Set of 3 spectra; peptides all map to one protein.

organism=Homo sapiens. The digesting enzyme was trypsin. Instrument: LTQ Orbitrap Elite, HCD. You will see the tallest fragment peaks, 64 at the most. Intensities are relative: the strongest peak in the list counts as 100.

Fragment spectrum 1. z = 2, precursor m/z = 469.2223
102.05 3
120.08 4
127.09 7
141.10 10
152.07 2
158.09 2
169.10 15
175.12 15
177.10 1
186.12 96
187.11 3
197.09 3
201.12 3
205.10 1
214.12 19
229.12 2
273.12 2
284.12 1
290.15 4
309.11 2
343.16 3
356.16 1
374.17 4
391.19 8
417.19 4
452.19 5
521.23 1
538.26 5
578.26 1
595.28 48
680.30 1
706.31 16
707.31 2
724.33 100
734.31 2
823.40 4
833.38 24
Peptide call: NVEGFTDR (confidence 0.99)
Interpreted peaks:
- 102.05: immonium E
- 120.08: immonium F
- 158.09: y1-NH3
- 175.12: y1
- 177.10: internal GF-CO
- 186.12: a2
- 197.09: b2-NH3
- 201.12: internal VE-CO
- 205.10: internal GF
- 214.12: b2
- 229.12: internal VE
- 273.12: y2-NH3
- 290.15: y2
- 343.16: b3
- 374.17: y3-NH3
- 391.19: y3
- 521.23: y4-NH3
- 538.26: y4
- 578.26: y5-NH3
- 595.28: y5
- 706.31: y6-H2O
- 707.31: y6-NH3
- 724.33: y6
- 823.40: y7

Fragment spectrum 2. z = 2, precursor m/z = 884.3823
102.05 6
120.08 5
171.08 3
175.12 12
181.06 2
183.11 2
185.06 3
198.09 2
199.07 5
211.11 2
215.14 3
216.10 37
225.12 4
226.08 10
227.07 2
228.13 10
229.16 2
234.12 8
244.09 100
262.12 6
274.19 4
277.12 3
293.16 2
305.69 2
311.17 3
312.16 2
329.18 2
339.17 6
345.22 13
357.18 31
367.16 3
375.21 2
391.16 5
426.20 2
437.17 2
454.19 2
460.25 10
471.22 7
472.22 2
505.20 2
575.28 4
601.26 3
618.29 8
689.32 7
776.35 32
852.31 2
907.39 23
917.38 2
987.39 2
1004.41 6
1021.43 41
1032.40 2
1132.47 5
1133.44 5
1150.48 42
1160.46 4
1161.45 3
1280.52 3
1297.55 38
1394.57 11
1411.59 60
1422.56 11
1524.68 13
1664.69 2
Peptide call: NEINFENMSNDDAVR (confidence 0.99)
Interpreted peaks:
- 102.05: immonium E
- 120.08: immonium F
- 175.12: y1
- 216.10: a2
- 226.08: b2-H2O
- 227.07: b2-NH3
- 228.13: internal IN
- 234.12: internal NF-CO
- 244.09: b2
- 262.12: internal NF
- 274.19: y2
- 277.12: internal FE
- 329.18: a3
- 339.17: b3-H2O
- 345.22: y3
- 357.18: b3
- 375.21: internal INF
- 391.16: internal NFE
- 460.25: y4
- 471.22: b4
- 505.20: internal NFEN
- 575.28: y5
- 601.26: b5-NH3
- 618.29: b5
- 689.32: y6
- 776.35: y7
- 907.39: y8
- 1004.41: y9-NH3
- 1021.43: y9
- 1132.47: y10-H2O
- 1133.44: y10-NH3
- 1150.48: y10
- 1280.52: y11-NH3
- 1297.55: y11
- 1394.57: y12-NH3
- 1411.59: y12
- 1524.68: y13

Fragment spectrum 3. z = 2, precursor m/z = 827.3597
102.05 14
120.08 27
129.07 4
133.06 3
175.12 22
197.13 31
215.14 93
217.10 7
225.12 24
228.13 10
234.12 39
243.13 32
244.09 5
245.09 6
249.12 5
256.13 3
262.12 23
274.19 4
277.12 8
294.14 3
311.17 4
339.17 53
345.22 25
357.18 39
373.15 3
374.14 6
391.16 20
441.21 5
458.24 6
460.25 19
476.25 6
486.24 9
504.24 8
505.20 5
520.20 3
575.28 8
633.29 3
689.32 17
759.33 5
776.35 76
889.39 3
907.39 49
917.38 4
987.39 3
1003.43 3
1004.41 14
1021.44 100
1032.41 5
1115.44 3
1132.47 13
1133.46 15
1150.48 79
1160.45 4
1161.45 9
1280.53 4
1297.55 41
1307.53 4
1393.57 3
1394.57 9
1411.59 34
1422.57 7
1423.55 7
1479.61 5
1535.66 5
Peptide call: EINFENMSNDDAVR (confidence 0.99)
Interpreted peaks:
- 102.05: a1
- 120.08: immonium F
- 175.12: y1
- 215.14: a2
- 225.12: b2-H2O
- 228.13: internal IN
- 234.12: internal NF-CO
- 243.13: b2
- 244.09: internal EN
- 249.12: internal FE-CO
- 262.12: internal NF
- 274.19: y2
- 277.12: internal FE
- 339.17: b3-H2O
- 345.22: y3
- 357.18: b3
- 373.15: internal NFE-H2O
- 391.16: internal NFE
- 460.25: y4
- 476.25: a4
- 486.24: b4-H2O
- 504.24: b4
- 575.28: y5
- 633.29: b5
- 689.32: y6
- 759.33: y7-NH3
- 776.35: y7
- 889.39: y8-H2O
- 907.39: y8
- 1003.43: y9-H2O
- 1004.41: y9-NH3
- 1021.44: y9
- 1132.47: y10-H2O
- 1133.46: y10-NH3
- 1150.48: y10
- 1280.53: y11-NH3
- 1297.55: y11
- 1393.57: y12-H2O
- 1394.57: y12-NH3
- 1411.59: y12
- 1479.61: b13

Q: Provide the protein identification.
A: Segment polarity protein dishevelled homolog DVL-3 (DVL3, Q92997).

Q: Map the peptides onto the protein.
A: NEINFENMSNDDAVR (303-317), EINFENMSNDDAVR (304-317), NVEGFTDR (454-461).

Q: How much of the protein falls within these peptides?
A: covered=23; length=716 residues; coverage=3%